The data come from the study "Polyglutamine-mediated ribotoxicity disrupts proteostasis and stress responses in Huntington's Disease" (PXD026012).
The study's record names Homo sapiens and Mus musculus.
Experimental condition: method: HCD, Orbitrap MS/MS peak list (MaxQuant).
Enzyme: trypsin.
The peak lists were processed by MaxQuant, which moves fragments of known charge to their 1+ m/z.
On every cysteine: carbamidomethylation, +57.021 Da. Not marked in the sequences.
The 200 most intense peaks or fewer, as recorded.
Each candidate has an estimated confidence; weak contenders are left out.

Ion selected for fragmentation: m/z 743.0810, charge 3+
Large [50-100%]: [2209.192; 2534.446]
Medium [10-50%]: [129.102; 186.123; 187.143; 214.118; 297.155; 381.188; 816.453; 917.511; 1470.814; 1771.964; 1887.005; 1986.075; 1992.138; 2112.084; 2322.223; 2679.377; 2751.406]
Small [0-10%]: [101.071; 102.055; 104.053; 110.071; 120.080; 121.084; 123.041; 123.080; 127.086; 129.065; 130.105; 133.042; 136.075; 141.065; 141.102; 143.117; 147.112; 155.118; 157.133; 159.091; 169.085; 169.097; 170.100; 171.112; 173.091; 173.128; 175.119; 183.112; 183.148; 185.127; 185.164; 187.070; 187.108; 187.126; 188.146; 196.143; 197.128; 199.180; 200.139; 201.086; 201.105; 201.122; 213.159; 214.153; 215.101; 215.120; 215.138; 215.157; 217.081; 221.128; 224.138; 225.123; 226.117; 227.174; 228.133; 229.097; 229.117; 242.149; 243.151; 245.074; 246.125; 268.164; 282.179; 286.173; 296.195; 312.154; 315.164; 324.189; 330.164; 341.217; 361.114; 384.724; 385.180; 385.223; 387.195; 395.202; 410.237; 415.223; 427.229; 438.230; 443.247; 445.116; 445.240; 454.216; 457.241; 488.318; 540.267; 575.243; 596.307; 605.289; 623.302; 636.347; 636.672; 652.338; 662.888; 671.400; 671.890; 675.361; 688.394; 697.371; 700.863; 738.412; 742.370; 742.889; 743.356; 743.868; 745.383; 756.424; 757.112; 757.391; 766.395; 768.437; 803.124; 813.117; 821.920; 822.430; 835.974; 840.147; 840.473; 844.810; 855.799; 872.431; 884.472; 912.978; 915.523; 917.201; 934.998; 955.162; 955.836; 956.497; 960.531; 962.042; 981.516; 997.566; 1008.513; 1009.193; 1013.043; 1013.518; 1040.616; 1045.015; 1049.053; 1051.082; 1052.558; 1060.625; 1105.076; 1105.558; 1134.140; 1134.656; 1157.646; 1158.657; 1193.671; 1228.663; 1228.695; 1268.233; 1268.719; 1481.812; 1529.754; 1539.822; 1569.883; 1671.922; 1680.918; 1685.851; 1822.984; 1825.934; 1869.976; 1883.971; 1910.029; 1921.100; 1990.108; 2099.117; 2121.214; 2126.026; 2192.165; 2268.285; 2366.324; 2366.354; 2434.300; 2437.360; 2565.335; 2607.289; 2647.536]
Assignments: y1 = 175.119, y4 = 488.318, y6 = 688.394, y8 = 816.453, y9 = 915.523, y11 = 1157.646, y12 = 1228.695, y13^2+ = 671.400, y14 = 1470.814, y15 = 1569.883, y16^2+ = 835.974, y17 = 1771.964, y18 = 1887.005, y19 = 1986.075, b2 = 242.149, b3 = 341.217, b15 = 1539.822, y13-NH3^2+ = 662.888, y18-NH3 = 1869.976, y18-H2O^2+ = 934.998, b2-H2O = 224.138, b2-NH3 = 225.123, b3-NH3 = 324.189, b4-H2O = 438.230, b5-NH3 = 540.267, b9-H2O = 981.516, b10-H2O = 1052.558, a1 = 101.071, a2 = 214.153, int(VGA) = 228.133, int(TVE-H2O) = 312.154, int(TVE) = 330.164, int(TVEL) = 443.247, Imm-E = 102.055, b2 M+1 = 243.151
Likeliest peptide: QLVDTTVELANKVGAAEIISR (almost certain)
Formula: C96H167N27O33
Calculated mass: 2226.2220 Da
Precursor mass error: -0.4 ppm
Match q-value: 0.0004
Measured neutral mass: 2226.221 Da
Stretches of unproven order: Q1-L2, N11-K12, G14-A15, A16-E17, I18-S20